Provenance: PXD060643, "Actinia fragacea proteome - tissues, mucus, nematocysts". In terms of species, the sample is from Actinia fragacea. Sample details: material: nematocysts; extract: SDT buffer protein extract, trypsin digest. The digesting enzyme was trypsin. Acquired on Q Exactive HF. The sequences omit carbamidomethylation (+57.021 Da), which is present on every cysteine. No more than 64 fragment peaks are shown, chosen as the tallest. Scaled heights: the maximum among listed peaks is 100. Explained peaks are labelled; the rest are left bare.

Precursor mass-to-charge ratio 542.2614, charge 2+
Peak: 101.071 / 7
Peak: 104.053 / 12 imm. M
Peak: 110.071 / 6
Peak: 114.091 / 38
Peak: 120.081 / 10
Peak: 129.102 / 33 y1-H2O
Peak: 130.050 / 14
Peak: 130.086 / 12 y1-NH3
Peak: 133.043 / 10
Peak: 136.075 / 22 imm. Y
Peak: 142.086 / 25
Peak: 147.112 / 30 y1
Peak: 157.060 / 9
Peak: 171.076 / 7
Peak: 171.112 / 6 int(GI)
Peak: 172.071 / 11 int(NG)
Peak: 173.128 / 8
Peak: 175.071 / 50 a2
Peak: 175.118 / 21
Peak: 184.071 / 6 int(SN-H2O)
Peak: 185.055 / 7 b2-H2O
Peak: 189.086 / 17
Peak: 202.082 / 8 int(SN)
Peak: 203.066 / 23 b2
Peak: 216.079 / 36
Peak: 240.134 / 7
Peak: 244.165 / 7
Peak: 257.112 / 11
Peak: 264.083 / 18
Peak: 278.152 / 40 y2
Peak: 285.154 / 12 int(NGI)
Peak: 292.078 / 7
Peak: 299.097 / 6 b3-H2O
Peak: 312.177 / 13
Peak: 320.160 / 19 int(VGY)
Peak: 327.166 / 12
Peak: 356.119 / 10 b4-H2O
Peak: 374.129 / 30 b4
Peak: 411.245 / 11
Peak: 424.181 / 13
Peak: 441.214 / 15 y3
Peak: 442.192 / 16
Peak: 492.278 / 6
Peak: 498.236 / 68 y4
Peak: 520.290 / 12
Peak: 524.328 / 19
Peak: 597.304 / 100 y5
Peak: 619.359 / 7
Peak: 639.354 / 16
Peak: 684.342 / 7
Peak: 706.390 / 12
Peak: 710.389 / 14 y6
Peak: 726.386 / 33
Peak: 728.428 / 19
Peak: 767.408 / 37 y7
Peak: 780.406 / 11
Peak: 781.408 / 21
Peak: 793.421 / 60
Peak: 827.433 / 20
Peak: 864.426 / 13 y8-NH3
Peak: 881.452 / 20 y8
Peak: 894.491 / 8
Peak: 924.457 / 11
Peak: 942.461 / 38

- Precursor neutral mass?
  The neutral mass is 1082.508 Da, from (m/z − 1.00728) × 2.

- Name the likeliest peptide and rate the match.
  DSNGIVGYMK [0.99]

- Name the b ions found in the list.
  b2 and b4.

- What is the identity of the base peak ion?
  The peak at m/z 597.304 is assigned to y5, which represents the last 5 residues (VGYMK), charge 1+.

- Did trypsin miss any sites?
  Missed sites: 0.